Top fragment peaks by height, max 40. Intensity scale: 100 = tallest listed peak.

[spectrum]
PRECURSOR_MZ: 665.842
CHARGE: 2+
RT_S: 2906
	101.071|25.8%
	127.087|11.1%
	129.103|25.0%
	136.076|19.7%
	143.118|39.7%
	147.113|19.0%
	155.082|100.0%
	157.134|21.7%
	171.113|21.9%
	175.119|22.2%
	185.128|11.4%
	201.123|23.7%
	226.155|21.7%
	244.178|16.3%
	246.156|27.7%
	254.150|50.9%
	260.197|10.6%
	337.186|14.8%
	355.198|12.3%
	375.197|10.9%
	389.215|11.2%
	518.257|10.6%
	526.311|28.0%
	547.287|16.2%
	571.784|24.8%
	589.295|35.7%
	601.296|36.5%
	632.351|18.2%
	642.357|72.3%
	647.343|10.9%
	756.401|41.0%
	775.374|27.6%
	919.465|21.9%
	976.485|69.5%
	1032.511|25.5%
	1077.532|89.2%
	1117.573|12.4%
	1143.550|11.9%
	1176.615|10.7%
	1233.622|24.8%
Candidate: AVQGSLWAENQK, probability 99%
Elemental formula: C58H91N17O19
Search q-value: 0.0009
Measured neutral mass: 1329.669 Da
Fragment assignments:
101.071	Imm-Q
129.103	y1-H2O
143.118	a2
147.113	y1
171.113	b2
389.215	y3
518.257	y4
571.784	y10-H2O++
589.295	y5
775.374	y6
1032.511	y9
1143.550	y10-NH3
Probable second peptide in the scan: PGVTGYNPAVEAR [z=2] - b2 155.082, y1 175.119, y2 246.156, b3 254.150, b4 355.198, y3 375.197, y6 642.357, y7 756.401, y8 919.465, y9 976.485, y10 1077.532, y12 1233.622

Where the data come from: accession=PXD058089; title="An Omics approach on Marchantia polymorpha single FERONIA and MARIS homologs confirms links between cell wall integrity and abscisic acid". Sample: Marchantia polymorpha. Experimental condition: run type: fraction series; material: thallus with rhizoids; pooled conditions: Tak-1, Tak-2, Mpfer-1, Mpmri-1; extract: strong cation exchange fractionation; fraction: SCX fraction 6. The digesting enzyme was trypsin. Fragmentation: HCD; instrument: Q Exactive Plus.